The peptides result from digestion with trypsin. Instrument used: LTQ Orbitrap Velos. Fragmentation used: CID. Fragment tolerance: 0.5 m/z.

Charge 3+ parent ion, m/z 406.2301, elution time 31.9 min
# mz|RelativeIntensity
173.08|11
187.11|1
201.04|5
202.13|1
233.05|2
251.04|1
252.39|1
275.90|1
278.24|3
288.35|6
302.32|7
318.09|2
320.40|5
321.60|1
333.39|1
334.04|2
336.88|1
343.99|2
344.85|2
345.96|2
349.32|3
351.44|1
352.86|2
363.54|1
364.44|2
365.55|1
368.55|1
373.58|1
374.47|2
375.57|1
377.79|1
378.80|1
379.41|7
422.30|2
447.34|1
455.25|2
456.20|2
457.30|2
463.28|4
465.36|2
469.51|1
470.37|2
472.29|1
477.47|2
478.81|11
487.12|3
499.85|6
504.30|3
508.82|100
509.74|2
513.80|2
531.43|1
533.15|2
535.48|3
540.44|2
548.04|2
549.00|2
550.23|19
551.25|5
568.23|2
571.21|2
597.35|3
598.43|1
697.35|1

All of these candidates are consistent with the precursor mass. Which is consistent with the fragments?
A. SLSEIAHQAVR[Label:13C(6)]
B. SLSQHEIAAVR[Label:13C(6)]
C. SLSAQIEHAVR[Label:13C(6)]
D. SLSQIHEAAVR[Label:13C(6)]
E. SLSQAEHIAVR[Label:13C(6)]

Option: D; peptide: SLSQIHEAAVR[Label:13C(6)].

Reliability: very strong, 99%
Assigned peaks: 508.82 [y9++]; 173.08 [a2]; 201.04 [b2]; 422.30 [y4]; 465.36 [y8++]